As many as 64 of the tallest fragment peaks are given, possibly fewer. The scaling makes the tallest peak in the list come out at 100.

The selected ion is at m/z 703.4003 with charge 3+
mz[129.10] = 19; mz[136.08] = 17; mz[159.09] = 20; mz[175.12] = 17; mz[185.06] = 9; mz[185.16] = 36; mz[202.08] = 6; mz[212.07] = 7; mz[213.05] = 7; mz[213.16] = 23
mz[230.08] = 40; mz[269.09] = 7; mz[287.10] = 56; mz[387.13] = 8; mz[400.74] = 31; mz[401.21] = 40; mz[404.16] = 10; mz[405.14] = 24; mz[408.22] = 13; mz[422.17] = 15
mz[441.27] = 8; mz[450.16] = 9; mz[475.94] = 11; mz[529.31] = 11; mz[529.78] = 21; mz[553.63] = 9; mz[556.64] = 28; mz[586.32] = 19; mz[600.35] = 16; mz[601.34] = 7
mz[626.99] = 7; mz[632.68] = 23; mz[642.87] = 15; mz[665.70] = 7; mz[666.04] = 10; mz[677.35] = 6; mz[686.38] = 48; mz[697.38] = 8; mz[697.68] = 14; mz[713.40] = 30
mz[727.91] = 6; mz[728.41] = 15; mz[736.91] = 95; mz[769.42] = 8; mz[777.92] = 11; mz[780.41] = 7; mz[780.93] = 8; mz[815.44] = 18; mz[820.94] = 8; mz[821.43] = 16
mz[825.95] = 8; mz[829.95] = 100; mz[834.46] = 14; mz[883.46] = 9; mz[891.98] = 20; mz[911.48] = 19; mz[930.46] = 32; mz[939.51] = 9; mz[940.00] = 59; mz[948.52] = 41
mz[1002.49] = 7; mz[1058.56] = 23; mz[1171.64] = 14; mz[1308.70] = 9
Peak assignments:
y1 175.12
a2 185.16
b2 213.16
y7^2+ 400.74
b4 441.27
y17^3+ 632.68
y13^2+ 713.40
y14^2+ 777.92
y15-17^2+ 825.95
y15^2+ 834.46
y16-17^2+ 883.46
y16^2+ 891.98
y17-18^2+ 939.51
y17-17^2+ 940.00
y17^2+ 948.52
b12 1308.70
Peptide call: LVLDIEPGSRLDAIREGVR
Est. probability: 90%
Modifications: none
Molecular formula: C91H158N28O29
Error: +2.0 ppm
Intensity explained: 27%
Bonds covered: 7 of 18
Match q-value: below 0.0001
From protein: Ferredoxin (Amuc_1611, B2ULY7)
Position in protein: 387-405
Protein's organism: Akkermansia muciniphila
Measured neutral mass: 2107.179 Da
Order not shown by the fragments: L1-V2, P7-D12, A13-V18
Probable second peptide in the scan: DNGYWTSLLKDSQAKPER, charge 3, m/z 703.35; its peaks: b2 230.08, b3 287.10, b4 450.16, y4 529.31, y5 600.35, y6 728.41, y7 815.44, y8 930.46, y9 1058.56, y10 1171.64

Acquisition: The sample analysed here came from Akkermansia muciniphila ATCC BAA-835. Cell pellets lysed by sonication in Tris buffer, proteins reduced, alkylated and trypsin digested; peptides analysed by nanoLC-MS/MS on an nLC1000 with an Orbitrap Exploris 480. Recorded for this sample: strain: MucT (ATCC BAA-835); material: cells; medium: basal medium; treatment: vehicle control; time: 21 h. Digestion of the proteins employed trypsin. Fragmentation: HCD; instrument: Orbitrap Exploris 480.